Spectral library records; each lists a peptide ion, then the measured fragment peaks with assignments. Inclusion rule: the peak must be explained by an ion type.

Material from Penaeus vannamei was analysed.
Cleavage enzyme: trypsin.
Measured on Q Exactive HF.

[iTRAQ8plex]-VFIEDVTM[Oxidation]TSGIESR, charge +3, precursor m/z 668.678
Mz 102.055 Int 23 <immonium E>
Mz 175.119 Int 55 <y1>
Mz 262.151 Int 49 <y2>
Mz 391.193 Int 18 <y3>
Mz 404.275 Int 100 <b1>
Mz 551.344 Int 78 <b2>
Mz 561.299 Int 46 <y5>
Mz 648.329 Int 50 <y6>
Mz 664.428 Int 44 <b3>
Mz 749.379 Int 61 <y7>
Mz 793.472 Int 26 <b4>
Mz 832.415 Int 19 <y8-CH4SO>
Mz 908.498 Int 89 <b5>
Mz 933.465 Int 33 <y9-CH4SO>
Confidence in the match: 99%

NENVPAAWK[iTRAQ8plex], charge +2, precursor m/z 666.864
Mz 102.055 Int 4 <immonium E>
Mz 141.103 Int 4 <int PA-CO>
Mz 169.097 Int 12 <int PA>
Mz 186.123 Int 14 <int NV-CO>
Mz 214.118 Int 5 <int NV>
Mz 216.097 Int 12 <a2>
Mz 226.081 Int 14 <b2-H2O>
Mz 227.064 Int 8 <b2-NH3>
Mz 240.134 Int 11 <int PAA>
Mz 244.092 Int 100 <b2>
Mz 340.122 Int 9 <b3-H2O>
Mz 341.107 Int 12 <b3-NH3>
Mz 358.134 Int 77 <b3>
Mz 438.762 Int 9 <y5²⁺>
Mz 451.311 Int 38 <y1>
Mz 457.203 Int 16 <b4>
Mz 637.392 Int 21 <y2>
Mz 708.425 Int 14 <y3>
Mz 779.466 Int 7 <y4>
Mz 876.518 Int 76 <y5>
Confidence in the match: 99%